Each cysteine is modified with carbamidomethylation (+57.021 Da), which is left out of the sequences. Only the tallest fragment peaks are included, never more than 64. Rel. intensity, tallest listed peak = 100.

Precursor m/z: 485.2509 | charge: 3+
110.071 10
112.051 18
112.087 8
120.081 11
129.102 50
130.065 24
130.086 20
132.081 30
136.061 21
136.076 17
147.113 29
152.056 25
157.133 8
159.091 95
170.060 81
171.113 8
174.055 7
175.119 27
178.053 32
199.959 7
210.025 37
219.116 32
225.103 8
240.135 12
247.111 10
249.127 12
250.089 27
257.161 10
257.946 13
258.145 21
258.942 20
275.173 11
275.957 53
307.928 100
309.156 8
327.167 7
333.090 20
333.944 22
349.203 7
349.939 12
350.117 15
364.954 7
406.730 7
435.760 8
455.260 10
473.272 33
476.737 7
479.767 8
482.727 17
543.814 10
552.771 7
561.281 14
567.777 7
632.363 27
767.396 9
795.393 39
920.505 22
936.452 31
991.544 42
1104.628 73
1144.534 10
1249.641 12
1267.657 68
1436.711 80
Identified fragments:
110.07 → immonium H
112.09 → immonium R-NH3
129.10 → y1-H2O
130.09 → y1-NH3
147.11 → y1
159.09 → immonium W
257.16 → y2-H2O
258.15 → y2-NH3
275.17 → y2
309.16 → int(PTQ-H2O)
327.17 → int(PTQ)
350.12 → b2
455.26 → y4-H2O
473.27 → y4
482.73 → b8-NH3++
543.81 → y10-H2O++
561.28 → int(PHPTQ)
920.51 → y8
991.54 → y9
1104.63 → y10
1249.64 → y11-H2O
1267.66 → y11
Assignment: WM[+31.9898]LAGRPHPTQK (0.90)
Elemental formula: C64H100N20O17S | Theoretical neutral mass: 1452.7296 Da | Precursor mass error: +0.9 ppm | From protein: Acetyl-CoA carboxylase 1 (ACACA, Q13085) | Position in protein: 1936-1947 | Taxon: Homo sapiens

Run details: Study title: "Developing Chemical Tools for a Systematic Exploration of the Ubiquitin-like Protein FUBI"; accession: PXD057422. Species of origin: Homo sapiens. Digest: trypsin. For these measurements the instrument was Orbitrap Exploris 480. Multiply charged fragments may be listed at their singly charged m/z, since the data were charge-deconvoluted.